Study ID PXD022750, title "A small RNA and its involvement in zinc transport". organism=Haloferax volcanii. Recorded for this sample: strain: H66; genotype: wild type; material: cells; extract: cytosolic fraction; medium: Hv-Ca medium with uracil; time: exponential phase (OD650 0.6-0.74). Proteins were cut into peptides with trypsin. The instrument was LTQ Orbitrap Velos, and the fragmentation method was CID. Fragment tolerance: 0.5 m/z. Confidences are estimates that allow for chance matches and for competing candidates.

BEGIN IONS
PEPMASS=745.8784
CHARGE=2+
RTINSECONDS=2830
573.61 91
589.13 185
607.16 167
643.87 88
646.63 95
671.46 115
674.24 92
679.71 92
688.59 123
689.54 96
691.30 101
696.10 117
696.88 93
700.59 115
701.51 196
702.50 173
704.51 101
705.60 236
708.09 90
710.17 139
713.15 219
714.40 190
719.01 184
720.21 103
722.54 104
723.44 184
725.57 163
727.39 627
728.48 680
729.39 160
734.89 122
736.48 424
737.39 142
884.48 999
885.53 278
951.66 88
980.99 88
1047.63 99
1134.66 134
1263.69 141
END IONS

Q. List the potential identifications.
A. VQESYPVDVDAIR (secure, 99%)

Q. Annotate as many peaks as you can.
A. 573.61 is y5+; 607.16 is b5+; 688.59 is y6+; 704.51 is b6+; 736.48 is p-H2O++; 884.48 is y8+; 885.53 is y8+ 13C; 1047.63 is y9+; 1134.66 is y10+; 1263.69 is y11+

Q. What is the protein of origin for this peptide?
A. Cysteine desulfurase (sufS, D4GYV5), residues 3 to 15.

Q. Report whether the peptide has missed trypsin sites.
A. No missed cleavages.

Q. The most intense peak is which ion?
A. Assignment for m/z 884.48: y8+, i.e. the last 8 residues (PVDVDAIR), charge 1+.

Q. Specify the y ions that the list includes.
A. y5, y6, y8, y9, y10 and y11.